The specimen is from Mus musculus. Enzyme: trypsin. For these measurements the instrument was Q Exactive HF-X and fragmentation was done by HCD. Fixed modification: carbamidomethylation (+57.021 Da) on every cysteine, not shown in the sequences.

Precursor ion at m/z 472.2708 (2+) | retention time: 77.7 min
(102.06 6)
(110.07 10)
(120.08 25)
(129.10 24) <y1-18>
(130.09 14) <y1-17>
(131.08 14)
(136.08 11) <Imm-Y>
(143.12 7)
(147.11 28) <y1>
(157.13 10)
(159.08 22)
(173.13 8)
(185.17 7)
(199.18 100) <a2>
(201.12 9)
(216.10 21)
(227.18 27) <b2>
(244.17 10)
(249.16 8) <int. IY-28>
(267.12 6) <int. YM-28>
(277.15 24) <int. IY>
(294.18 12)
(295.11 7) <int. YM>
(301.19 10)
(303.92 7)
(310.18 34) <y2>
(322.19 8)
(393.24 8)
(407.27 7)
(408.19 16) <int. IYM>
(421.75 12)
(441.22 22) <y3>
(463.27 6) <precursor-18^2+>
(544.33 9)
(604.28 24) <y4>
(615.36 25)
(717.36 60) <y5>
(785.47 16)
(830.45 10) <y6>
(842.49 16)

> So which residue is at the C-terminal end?
It is lysine (K).

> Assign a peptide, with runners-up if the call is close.
  LIIYMYK 99%

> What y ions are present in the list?
y1, y2, y3, y4, y5 and y6.